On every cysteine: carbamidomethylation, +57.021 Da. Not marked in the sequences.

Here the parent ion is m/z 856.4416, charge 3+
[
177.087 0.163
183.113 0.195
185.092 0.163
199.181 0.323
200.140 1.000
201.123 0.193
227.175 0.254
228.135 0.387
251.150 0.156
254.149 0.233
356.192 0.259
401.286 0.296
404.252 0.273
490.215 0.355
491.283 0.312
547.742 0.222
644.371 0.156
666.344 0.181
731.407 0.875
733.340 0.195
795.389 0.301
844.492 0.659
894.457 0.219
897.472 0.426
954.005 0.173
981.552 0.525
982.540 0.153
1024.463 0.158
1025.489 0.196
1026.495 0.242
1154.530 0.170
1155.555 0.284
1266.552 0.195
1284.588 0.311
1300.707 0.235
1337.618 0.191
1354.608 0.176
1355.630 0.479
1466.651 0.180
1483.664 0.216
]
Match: GTICTQIHENLGYVHLSAGDLLR
Assignment confidence: 90%
Elemental formula: C111H179N33O35S
Theoretical neutral mass: 2566.2962 Da
Error: +2.6 ppm
Share of listed intensity explained: 35%
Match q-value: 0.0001
Neutral mass: 2566.303 Da
Order not fixed by the main ion series: G1-Q6, H8-N10, G12-V14, A18-D20, L21-R23
Fragment matches: 254.149 b3-H2O; 401.286 y3; 491.283 y9++; 644.371 y6; 731.407 y7; 844.492 y8; 897.472 y16++; 954.005 y17++; 981.552 y9; 1154.530 b10; 1300.707 y12
Likely also present: NIQAEEMVEFDSGIK (2+), giving 228.135 b2; 356.192 b3; 404.252 y4; 666.344 y6; 795.389 y7; 894.457 y8

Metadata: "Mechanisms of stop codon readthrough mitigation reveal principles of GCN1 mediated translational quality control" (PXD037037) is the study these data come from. Species listed for the study: Caenorhabditis elegans and Homo sapiens. enzyme=trypsin. Measured on Q Exactive HF (HCD).